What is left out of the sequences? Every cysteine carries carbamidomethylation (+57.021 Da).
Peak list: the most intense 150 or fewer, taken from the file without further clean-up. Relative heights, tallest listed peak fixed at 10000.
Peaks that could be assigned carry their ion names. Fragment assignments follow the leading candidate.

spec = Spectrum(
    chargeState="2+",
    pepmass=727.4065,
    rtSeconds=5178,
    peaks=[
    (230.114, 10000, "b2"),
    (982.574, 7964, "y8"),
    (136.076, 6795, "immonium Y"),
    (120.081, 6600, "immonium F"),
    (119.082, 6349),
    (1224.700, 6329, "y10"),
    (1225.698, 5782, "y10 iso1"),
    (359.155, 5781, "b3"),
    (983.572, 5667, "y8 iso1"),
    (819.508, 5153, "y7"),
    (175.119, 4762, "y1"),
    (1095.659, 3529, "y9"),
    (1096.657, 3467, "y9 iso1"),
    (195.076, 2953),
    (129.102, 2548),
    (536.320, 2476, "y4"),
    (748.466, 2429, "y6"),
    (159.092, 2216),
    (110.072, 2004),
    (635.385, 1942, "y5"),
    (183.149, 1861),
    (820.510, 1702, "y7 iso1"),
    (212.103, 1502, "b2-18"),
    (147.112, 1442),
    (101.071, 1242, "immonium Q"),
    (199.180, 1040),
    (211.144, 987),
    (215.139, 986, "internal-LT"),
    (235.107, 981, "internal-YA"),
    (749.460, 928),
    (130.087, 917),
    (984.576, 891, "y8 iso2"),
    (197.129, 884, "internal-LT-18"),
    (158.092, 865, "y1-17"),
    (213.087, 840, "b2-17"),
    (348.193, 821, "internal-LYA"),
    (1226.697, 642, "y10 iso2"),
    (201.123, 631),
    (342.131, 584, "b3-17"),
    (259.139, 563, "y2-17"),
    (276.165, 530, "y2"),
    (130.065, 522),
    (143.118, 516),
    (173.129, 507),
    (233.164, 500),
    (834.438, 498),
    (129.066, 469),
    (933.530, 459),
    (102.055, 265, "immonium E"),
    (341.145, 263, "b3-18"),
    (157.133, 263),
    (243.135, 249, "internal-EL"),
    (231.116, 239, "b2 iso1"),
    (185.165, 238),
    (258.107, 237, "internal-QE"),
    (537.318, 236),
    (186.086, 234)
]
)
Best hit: TQELYALVFLTR
Confidence: 99%
Modifications: none
Formula: C68H108N16O19
Explained intensity: 77%
Backbone bonds with an ion: 9 of 11
Residues whose order the peaks leave open: T1-Q2, F9-L10

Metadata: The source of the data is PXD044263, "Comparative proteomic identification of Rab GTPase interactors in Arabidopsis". Species: Arabidopsis thaliana. The sample: strain: Col-0; material: roots; treatment: naphthyl acetic acid; dose: 5 µM; time: 3 days after treatment (17 days growth); medium: 0.3x Murashige and Skoog, 1% sucrose, liquid; extract: anti-GFP co-immunoprecipitation of crosslinked microsomes. Protein digestion was performed with trypsin. These spectra were measured on Q Exactive.